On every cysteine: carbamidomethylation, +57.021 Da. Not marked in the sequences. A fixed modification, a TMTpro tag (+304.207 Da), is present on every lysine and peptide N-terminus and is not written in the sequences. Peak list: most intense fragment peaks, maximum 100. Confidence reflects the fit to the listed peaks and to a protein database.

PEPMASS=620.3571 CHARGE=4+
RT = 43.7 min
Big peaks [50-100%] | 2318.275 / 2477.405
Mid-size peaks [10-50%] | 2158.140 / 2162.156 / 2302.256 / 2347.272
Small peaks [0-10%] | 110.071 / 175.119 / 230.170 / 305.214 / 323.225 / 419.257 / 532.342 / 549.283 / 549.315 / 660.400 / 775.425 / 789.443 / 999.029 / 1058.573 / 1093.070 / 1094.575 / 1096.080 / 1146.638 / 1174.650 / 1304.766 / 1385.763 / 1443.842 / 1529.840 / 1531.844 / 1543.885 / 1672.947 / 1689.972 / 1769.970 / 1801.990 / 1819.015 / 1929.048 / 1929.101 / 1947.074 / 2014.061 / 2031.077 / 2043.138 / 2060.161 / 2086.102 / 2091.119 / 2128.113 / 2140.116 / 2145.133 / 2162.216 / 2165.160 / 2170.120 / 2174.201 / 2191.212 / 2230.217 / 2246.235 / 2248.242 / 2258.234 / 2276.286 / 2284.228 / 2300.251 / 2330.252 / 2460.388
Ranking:
#1 NLQEQTRPKPEFNIR (prob. 0.99)
Modified residues: only the fixed ones; Molecular formula: C97[13C]14H182N28[15N]4O31; Calculated monoisotopic mass: 2477.4000 Da; Intensity explained: 16%; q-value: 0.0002; Source protein: Intracellular hyaluronan-binding protein 4 (Habp4, A1L1K8); Organism: Rattus norvegicus; Observed mass: 2477.399 Da
Identified fragments: 175.119 y1 | 549.315 y4 | 1304.766 y8 | 1689.972 y11 | 1819.015 y12 | 1947.074 y13 | 2060.161 y14 | 419.257 b1 | 532.342 b2 | 660.400 b3 | 789.443 b4 | 1174.650 b7 | 2191.212 b13 | 1443.842 y9-17 | 1672.947 y11-17 | 1801.990 y12-17 | 1929.048 y13-18 | 2043.138 y14-17 | 2174.201 b13-17 | 305.214 whole tag

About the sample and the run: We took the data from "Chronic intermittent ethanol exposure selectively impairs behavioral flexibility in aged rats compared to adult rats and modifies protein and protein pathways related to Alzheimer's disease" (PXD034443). The sample material stems from Rattus norvegicus. Digestion protease: trypsin. The mass spectrometer was Q Exactive HF.